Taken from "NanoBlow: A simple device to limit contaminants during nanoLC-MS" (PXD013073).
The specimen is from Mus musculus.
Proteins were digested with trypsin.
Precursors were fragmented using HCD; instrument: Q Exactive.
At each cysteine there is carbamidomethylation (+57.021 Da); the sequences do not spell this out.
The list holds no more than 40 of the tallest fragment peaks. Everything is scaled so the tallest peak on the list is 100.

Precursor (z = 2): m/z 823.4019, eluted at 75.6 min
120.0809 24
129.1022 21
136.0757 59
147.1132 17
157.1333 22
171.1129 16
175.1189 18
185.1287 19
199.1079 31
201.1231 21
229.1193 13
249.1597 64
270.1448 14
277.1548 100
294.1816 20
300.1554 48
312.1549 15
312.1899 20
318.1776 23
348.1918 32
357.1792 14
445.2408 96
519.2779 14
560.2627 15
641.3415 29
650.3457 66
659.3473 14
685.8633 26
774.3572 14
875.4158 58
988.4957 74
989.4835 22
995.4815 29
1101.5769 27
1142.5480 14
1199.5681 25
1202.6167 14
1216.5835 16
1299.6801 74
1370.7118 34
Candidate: IADFGFSNEFTVGNK
Estimated probability: 0.99
Modified residues: none | Elemental formula: C75H108N18O24 | Explained intensity: 19% | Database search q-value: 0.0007 | Neutral mass: 1644.789 Da | Order taken from the database: I1-A2, S7-V12, G13-N14
Fragment ions: 147.1132 y1, 318.1776 y3, 995.4815 y9, 1142.5480 y10, 1199.5681 y11, 185.1287 b2, 300.1554 b3, 129.1022 y1-H2O, 157.1333 a2, 120.0809 immonium F
Probably mixed in: YLAPTILTDVDPNSK, 2+, precursor 823.94. Ions: 277.1548 b2, 348.1918 b3, 445.2408 y4, 875.4158 y8, 988.4957 y9, 1101.5769 y10, 1299.6801 b12, 1370.7118 y13